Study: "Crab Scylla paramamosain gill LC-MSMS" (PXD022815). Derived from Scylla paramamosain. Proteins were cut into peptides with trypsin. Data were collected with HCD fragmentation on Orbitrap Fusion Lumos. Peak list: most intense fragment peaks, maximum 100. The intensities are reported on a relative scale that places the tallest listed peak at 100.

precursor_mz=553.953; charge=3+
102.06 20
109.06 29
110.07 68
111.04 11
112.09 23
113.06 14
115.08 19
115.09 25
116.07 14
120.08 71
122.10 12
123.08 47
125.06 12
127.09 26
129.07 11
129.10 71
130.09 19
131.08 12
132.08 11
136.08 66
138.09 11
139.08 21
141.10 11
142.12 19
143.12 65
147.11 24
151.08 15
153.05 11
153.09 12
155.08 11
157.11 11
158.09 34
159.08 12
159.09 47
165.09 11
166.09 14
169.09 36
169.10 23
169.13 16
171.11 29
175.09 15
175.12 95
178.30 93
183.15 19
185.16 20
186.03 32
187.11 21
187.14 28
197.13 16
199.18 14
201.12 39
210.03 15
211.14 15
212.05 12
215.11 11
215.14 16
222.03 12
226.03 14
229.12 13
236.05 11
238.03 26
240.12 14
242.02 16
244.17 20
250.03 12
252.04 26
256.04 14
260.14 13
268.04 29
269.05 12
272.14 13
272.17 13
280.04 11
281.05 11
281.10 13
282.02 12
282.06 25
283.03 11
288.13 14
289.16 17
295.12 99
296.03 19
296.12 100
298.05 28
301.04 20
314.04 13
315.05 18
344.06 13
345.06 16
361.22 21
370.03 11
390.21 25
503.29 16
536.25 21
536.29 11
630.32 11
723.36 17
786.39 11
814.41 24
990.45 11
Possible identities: {"ITWIRDNEELTGGR": "99%"}
Chemical formula: C71H114N22O24; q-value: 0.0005; Protein: Neuroglian (O3P69_003698, A0AAW0UF96); Protein's organism: Scylla paramamosain; Observed mass: 1658.837 Da; Order taken from the database: I1-T2, I4-R5, D6-E9
Peak identities:
m/z 102.06: E immonium
m/z 112.09: R-NH3 immonium
m/z 157.11: y1-H2O
m/z 158.09: y1-NH3
m/z 159.09: W immonium
m/z 175.12: y1
m/z 187.14: a2
m/z 197.13: b2-H2O
m/z 215.11: y2-NH3
m/z 215.14: b2
m/z 272.14: y3-NH3
m/z 289.16: y3
m/z 390.21: y4
m/z 503.29: y5
m/z 630.32: y11^2+
m/z 723.36: y12^2+
m/z 990.45: y9